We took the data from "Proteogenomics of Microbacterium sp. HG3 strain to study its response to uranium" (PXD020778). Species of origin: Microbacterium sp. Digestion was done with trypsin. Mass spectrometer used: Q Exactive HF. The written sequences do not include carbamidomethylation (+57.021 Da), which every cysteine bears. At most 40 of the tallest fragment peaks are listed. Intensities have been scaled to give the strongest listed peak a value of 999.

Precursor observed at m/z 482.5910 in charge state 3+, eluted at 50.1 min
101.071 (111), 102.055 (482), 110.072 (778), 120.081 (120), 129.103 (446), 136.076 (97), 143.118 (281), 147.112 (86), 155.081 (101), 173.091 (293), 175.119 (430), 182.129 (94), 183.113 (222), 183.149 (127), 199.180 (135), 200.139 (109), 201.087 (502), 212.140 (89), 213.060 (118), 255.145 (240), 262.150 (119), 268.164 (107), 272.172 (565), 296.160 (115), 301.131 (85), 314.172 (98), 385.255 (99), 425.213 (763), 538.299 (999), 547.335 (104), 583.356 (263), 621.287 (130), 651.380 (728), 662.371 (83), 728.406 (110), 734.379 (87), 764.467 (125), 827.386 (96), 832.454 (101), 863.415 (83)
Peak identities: y1+ +R at 175.119, y2+ +P at 272.172, y3+ +L at 385.255, y5+ +TP at 583.356, b5+ at 621.287, b6+ +L at 734.379, b7+ +E at 863.415, y2-NH3+ at 255.145, immonium E at 102.055, immonium Y at 136.076
Proposed peptide: KYDVDLETPLPR (firm)
Chemical formula: C65H104N16O21
Mass error: -3.5 ppm
Bond coverage: 6 of 11
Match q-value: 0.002
Neutral mass: 1444.751 Da
Residues the ladder does not order: K1-D5, T8-P9
Likely also present: EAILLYSR/2 at m/z 482.78, with b2+ at 201.087, y2+ at 262.150, b3+ at 314.172, y3+ at 425.213, y4+ at 538.299, y5+ at 651.380, y6+ at 764.467